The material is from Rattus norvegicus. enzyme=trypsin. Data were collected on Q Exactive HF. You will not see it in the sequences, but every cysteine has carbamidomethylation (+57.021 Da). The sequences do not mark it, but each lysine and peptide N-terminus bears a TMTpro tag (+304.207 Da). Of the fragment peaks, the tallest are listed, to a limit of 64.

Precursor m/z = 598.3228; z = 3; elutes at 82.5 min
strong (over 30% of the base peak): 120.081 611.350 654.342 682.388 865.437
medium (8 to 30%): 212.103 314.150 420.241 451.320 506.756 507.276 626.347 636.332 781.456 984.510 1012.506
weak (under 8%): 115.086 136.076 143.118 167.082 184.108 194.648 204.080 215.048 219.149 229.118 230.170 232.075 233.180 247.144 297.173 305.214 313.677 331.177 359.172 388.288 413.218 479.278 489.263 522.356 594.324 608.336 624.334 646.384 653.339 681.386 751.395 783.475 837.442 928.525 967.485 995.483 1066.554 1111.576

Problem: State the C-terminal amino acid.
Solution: Residue: lysine (K).

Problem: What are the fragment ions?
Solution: 654.342: b3; 865.437: b5; 120.081: Imm-F; 682.388: y3; 611.350: y2; 451.320: y1; 212.103: internal PN; 626.347: a3; 507.276: b2; 1012.506: b6; 781.456: y4; 984.510: a6; 636.332: b3-H2O; 420.241: b1; 837.442: a5; 359.172: internal FPN; 305.214: whole tag; 751.395: b4; 489.263: b2-H2O; 184.108: internal PN-CO; 219.149: internal FV-CO; 594.324: y2-NH3; 232.075: internal AC; 928.525: y5; 479.278: a2; 247.144: internal FV; 1111.576: b7; 995.483: b6-NH3; 204.080: internal AC-CO

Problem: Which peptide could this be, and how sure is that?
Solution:
1. DSFPNFVACK (firm, 99%)